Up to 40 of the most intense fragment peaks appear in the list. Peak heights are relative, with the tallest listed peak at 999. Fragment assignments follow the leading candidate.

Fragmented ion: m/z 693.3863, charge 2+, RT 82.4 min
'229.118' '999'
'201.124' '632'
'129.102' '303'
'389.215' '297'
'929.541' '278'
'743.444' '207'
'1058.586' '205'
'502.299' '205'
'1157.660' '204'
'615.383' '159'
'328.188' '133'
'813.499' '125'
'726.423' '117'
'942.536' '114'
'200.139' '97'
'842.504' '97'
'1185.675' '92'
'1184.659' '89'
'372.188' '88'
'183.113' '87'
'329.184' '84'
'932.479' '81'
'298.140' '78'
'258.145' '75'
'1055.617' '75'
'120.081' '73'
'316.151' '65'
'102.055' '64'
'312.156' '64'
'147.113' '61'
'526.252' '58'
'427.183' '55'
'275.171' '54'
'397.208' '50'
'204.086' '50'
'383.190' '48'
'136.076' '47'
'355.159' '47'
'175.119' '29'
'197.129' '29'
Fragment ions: 102.055 = immonium E, 129.102 = y1-H2O, 147.113 = y1, 201.124 = a2, 229.118 = b2, 258.145 = y2-NH3, 275.171 = y2, 298.140 = internal-VES-H2O, 316.151 = internal-VES, 328.188 = b3, 372.188 = y3-NH3, 389.215 = y3, 502.299 = y4, 526.252 = b5-H2O, 615.383 = y5, 743.444 = y6, 842.504 = y7, 929.541 = y8, 1058.586 = y9, 1157.660 = y10
Likeliest peptide: VEVESVQILNQK - near certain, 99%
Modified residues: none
Matched intensity: 75%
Bond coverage: 10 of 11
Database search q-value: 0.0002
Measured neutral mass: 1384.758 Da

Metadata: Cleaved with trypsin. Fragmentation: HCD; instrument: Q Exactive HF.